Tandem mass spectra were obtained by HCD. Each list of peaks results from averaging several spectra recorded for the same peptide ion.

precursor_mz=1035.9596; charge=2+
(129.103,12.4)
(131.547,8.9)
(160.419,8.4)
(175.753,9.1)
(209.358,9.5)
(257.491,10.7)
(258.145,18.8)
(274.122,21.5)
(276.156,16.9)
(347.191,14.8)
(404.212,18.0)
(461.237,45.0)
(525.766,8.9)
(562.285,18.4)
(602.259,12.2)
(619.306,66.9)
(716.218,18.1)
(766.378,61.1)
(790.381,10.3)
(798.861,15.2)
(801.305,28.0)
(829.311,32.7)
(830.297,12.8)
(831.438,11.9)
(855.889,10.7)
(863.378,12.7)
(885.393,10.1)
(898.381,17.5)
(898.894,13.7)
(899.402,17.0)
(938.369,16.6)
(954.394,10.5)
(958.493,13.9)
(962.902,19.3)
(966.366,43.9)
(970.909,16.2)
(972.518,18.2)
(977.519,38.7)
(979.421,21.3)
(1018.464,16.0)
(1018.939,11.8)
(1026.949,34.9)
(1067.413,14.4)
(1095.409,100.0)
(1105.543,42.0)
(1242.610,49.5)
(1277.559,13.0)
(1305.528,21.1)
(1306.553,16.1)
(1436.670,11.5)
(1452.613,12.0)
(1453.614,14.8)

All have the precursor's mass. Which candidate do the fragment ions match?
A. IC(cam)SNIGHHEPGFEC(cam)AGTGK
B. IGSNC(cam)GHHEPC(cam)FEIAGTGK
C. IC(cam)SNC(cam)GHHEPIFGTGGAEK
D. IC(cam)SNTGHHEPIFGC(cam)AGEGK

C - IC(cam)SNC(cam)GHHEPIFGTGGAEK. Ion matches (b and y): 6 for A, 4 for B, 22 for C and 7 for D.

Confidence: very high, 99%
Ions assigned:
276.156,y2
347.191,y3
404.212,y4
461.237,y5
562.285,y6
619.306,y7
766.378,y8
1105.543,y11
1242.610,y12
1436.670,y14
798.861,y15++
855.889,y16++
899.402,y17++
979.421,y18++
274.122,b2
829.311,b7
966.366,b8
1095.409,b9
1305.528,b11
1452.613,b12
898.381,b17++
962.902,b18++
129.103,y1-H2O
258.145,y2-H2O
958.493,y10-H2O
970.909,y18-NH3++
954.394,b18-NH3++
801.305,a7
938.369,a8
1067.413,a9
1277.559,a11
1026.949,precursor-H2O++
898.894,b17++ 13C
1306.553,b11 13C
1453.614,b12 13C